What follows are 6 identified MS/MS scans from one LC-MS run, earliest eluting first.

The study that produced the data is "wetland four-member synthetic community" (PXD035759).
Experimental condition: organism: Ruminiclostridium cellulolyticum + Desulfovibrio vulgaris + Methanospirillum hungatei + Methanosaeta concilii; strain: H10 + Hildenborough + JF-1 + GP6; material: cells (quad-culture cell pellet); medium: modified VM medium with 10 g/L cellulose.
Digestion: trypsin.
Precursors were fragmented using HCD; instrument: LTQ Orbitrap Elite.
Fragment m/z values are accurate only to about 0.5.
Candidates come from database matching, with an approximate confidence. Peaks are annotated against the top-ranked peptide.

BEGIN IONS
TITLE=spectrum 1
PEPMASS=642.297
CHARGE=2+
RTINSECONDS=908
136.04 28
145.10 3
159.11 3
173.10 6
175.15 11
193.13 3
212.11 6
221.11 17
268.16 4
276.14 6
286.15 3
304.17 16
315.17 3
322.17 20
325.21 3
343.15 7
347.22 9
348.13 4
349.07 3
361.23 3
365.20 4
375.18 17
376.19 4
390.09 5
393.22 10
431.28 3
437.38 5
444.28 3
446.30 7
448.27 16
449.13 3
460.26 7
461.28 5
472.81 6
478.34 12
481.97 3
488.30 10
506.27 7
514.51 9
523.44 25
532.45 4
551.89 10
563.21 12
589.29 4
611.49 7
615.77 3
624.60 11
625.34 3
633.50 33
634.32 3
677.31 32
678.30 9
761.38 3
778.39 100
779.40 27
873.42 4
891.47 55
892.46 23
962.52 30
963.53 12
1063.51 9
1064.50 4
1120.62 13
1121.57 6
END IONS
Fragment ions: 175.15 is y1 +R | 361.23 is y3 +AD | 448.27 is y4 +S | 563.21 is y5 +D | 677.31 is y6 +N | 778.39 is y7 +T | 891.47 is y8 +L | 446.30 is y8++ | 962.52 is y9 +A | 1063.51 is y10 +T | 532.45 is y10++ | 1120.62 is y11 +G | 221.11 is b2 +YG | 322.17 is b3 +T | 393.22 is b4 +A | 506.27 is b5 +L | 343.15 is y3-H2O | 431.28 is y4-NH3 | 761.38 is y7-NH3 | 873.42 is y8-H2O | 523.44 is y10-H2O++ | 551.89 is y11-H2O++ | 304.17 is b3-H2O | 375.18 is b4-H2O | 488.30 is b5-H2O | 589.29 is b6-H2O | 193.13 is a2 | 365.20 is a4 | 478.34 is a5 | 633.50 is precursor-H2O++ | 449.13 is y4 isotope | 678.30 is y6 isotope | 779.40 is y7 isotope | 892.46 is y8 isotope | 963.53 is y9 isotope | 1064.50 is y10 isotope | 1121.57 is y11 isotope
Matches:
* YGTALTNDSADR - confident, 99%

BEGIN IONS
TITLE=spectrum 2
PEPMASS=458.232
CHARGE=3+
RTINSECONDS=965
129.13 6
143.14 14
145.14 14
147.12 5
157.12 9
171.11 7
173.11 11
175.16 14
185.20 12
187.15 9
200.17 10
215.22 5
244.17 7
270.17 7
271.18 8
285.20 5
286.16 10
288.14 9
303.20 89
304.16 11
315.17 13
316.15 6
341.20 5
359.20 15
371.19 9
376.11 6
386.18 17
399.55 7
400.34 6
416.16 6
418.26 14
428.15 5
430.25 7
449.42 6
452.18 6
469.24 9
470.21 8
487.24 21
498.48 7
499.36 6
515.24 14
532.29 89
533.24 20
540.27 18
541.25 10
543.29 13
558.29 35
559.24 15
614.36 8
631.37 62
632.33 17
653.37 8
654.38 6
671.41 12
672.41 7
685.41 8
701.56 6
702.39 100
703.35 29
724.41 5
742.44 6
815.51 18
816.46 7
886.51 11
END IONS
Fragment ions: 175.16 is y1 +R | 303.20 is y2 +Q | 418.26 is y3 +D | 532.29 is y4 +N | 631.37 is y5 +V | 702.39 is y6 +A | 815.51 is y7 +L | 886.51 is y8 +A | 543.29 is y10++ +AQ | 173.11 is b2 +AT | 288.14 is b3 +D | 359.20 is b4 +A | 487.24 is b5 +Q | 558.29 is b6 +A | 671.41 is b7 +L | 742.44 is b8 +A | 157.12 is y1-H2O | 285.20 is y2-H2O | 286.16 is y2-NH3 | 515.24 is y4-NH3 | 614.36 is y5-NH3 | 685.41 is y6-NH3 | 270.17 is b3-H2O | 341.20 is b4-H2O | 540.27 is b6-H2O | 653.37 is b7-H2O | 724.41 is b8-H2O | 145.14 is a2 | 469.24 is b5-H2O or b10-H2O++ | 533.24 is y4 isotope | 559.24 is b6 isotope | 632.33 is y5 isotope | 703.35 is y6 isotope | 816.46 is y7 isotope
Matches:
* ATDAQALAVNDQR - confident, 99%

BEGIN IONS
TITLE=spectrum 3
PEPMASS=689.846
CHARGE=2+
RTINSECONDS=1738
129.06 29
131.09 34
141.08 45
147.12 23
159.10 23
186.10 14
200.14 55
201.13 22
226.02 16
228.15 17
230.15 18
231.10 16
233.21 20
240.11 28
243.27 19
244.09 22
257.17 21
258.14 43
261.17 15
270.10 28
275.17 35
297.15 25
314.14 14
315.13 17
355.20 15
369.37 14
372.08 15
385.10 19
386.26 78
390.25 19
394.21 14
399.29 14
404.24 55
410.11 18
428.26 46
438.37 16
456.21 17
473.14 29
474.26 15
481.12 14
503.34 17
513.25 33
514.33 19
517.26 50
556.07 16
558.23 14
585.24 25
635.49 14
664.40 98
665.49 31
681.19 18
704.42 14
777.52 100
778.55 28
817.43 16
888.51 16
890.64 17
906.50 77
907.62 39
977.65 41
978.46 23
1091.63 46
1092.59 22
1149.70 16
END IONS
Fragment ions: 147.12 is y1 +K | 275.17 is y2 +Q | 404.24 is y3 +E | 517.26 is y4 +I | 664.40 is y5 +F | 777.52 is y6 +I | 906.50 is y7 +E | 977.65 is y8 +A | 1091.63 is y9 +N | 159.10 is b2 +GT | 473.14 is b5 +ENA | 257.17 is y2-H2O | 258.14 is y2-NH3 | 386.26 is y3-H2O | 888.51 is y7-H2O | 141.08 is b2-H2O | 270.10 is b3-H2O | 385.10 is b4-NH3 | 456.21 is b5-NH3 | 585.24 is b6-NH3 | 131.09 is a2 | 665.49 is y5 isotope | 778.55 is y6 isotope | 907.62 is y7 isotope | 978.46 is y8 isotope | 1092.59 is y9 isotope
Matches:
* GTENAEIFIEQK - confident, 99%

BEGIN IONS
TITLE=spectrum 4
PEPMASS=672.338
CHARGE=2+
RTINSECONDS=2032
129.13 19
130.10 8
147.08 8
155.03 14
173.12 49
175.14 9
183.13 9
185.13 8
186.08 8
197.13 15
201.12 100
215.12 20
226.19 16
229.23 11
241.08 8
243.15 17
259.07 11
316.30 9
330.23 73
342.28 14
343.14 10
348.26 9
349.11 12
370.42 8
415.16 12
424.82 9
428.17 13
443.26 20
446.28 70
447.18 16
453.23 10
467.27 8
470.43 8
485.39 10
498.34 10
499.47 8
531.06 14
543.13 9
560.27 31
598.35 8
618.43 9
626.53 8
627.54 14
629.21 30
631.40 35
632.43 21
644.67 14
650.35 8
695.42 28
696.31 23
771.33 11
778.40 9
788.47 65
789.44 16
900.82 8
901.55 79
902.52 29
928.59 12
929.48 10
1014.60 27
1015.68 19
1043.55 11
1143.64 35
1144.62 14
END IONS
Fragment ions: 147.08 is y1 +K | 349.11 is y3 +SD | 446.28 is y4 +P | 560.27 is y5 +N | 788.47 is y7 +DL | 901.55 is y8 +L | 1014.60 is y9 +I | 1143.64 is y10 +E | 201.12 is b2 +AE | 330.23 is b3 +E | 443.26 is b4 +I | 129.13 is y1-H2O | 183.13 is b2-H2O | 173.12 is a2 | 447.18 is y4 isotope | 789.44 is y7 isotope | 902.52 is y8 isotope | 1015.68 is y9 isotope | 1144.62 is y10 isotope
Matches:
* AEEILDLNPSDK - confident, 99%

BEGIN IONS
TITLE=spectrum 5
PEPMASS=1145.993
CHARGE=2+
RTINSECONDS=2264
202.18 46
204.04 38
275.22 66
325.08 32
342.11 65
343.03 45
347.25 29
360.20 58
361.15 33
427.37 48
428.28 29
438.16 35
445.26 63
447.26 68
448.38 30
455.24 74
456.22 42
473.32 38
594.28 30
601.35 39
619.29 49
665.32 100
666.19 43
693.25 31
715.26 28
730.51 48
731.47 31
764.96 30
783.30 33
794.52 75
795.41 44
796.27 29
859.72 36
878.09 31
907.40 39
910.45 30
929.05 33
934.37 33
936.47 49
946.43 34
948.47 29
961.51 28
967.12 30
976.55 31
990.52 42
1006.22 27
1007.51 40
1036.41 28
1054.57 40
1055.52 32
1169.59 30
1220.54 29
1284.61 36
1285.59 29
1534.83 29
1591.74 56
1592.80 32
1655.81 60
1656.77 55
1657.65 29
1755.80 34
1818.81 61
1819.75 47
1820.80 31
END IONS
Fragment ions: 447.26 is y5 | 594.28 is y6 +M(ox) | 665.32 is y7 +A | 794.52 is y8 +E | 907.40 is y9 +L | 1054.57 is y10 +F | 1169.59 is y11 +D | 1284.61 is y12 +D | 1655.81 is y16 | 1818.81 is y17 +Y | 202.18 is b2 +SN | 360.20 is b4 +TG | 473.32 is b5 +I | 693.25 is b7 +YG | 1007.51 is b10 +GEQ | 342.11 is b4-H2O | 455.24 is b5-H2O | 619.29 is b6-NH3 | 990.52 is b10-NH3 | 1220.54 is b12-NH3 | 445.26 is a5 | 275.22 is y3 or a3 | 1036.41 is y20-H2O++ or y10-H2O | 666.19 is y7 isotope | 795.41 is y8 isotope | 1055.52 is y10 isotope | 1285.59 is y12 isotope | 1656.77 is y16 isotope | 1819.75 is y17 isotope
Matches:
* SNTGIYGGEQDDFLEAM(ox)GDAGK - confident, 99%

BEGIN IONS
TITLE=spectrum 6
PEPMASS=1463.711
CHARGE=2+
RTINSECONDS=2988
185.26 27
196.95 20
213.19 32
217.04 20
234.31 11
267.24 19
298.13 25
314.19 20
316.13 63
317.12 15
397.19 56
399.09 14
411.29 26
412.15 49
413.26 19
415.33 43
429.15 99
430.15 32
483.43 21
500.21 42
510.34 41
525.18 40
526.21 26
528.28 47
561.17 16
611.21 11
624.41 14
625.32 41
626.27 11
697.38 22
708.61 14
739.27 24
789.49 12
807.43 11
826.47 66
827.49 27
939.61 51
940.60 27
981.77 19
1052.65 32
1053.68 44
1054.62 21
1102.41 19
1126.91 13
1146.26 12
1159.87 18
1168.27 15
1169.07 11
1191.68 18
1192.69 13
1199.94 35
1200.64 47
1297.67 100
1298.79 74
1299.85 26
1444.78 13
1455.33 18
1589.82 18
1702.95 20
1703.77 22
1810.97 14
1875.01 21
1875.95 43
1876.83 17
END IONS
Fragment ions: 234.31 is y2 +SK | 397.19 is y3 +Y | 510.34 is y4 +I | 625.32 is y5 +D | 739.27 is y6 +N | 826.47 is y7 +S | 1053.68 is y9 +NI | 1200.64 is y10 +F | 1297.67 is y11 +P | 1444.78 is y12 +M(ox) | 1702.95 is y15 +NGS | 1875.01 is y17 +GD | 1199.94 is y22++ | 213.19 is b2 +IV | 314.19 is b3 +T | 429.15 is b4 +D | 528.28 is b5 +V | 1052.65 is b10 | 411.29 is b4-H2O | 807.43 is b8-H2O | 185.26 is a2 | 939.61 is y8 or b9 | 430.15 is b4 isotope | 626.27 is y5 isotope | 827.49 is y7 isotope | 1054.62 is y9 isotope | 1298.79 is y11 isotope | 1703.77 is y15 isotope
Matches:
* IVTDVPVTNIGDNGSM(ox)PFNISNDIYSK - confident, 99%